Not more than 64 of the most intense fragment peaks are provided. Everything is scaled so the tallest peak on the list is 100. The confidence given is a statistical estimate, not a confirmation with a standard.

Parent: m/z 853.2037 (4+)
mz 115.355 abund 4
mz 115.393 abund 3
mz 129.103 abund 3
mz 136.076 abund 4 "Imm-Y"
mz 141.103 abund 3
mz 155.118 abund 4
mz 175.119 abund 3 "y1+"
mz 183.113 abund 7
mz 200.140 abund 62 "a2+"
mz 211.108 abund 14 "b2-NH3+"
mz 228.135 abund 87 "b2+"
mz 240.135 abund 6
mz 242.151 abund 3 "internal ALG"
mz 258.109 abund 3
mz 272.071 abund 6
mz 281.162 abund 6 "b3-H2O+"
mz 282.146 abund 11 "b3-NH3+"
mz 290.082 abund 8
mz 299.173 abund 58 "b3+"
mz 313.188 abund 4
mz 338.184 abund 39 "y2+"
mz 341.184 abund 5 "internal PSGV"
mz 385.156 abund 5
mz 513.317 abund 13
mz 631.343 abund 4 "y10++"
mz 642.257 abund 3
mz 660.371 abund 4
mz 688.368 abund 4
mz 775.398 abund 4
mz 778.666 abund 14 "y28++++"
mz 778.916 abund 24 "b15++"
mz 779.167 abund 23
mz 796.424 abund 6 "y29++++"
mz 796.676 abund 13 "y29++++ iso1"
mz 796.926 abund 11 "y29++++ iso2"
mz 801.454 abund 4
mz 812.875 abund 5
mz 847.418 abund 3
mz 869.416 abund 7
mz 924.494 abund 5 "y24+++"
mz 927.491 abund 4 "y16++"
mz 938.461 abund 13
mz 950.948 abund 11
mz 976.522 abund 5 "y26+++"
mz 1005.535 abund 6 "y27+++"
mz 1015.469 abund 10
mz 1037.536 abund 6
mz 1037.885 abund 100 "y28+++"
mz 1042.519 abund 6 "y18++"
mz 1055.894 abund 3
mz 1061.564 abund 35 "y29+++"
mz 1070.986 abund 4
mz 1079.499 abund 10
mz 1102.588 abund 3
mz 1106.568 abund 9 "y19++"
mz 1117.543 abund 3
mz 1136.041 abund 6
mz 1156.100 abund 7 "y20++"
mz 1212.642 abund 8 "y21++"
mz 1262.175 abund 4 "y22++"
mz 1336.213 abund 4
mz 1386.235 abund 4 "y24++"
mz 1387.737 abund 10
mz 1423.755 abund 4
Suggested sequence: NLAPSGVTFVIVKDDALGHVDRPIPTMLDYR, 90%
Chemical formula: C153H245N41O45S | Theoretical neutral mass: 3408.7864 Da | Precursor error: -0.2 ppm | Matched intensity: 72% | Backbone bonds with an ion: 14 of 30 | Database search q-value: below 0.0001 | Precursor neutral mass: 3408.786 Da | Residues whose order the peaks leave open: N1-L2, G6-V7, T8-F9, A16-D21, R22-D29

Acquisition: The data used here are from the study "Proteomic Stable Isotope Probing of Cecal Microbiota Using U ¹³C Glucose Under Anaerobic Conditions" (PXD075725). Sample conditions: organism: mouse cecal microbiota; treatment: 100% U-13C glucose labelling; medium: deoxygenated M9 medium with 0.3 g/L sodium thioglycolate; setting: anaerobic incubation. The proteins had been digested by trypsin. Measured on Orbitrap Fusion Lumos (HCD).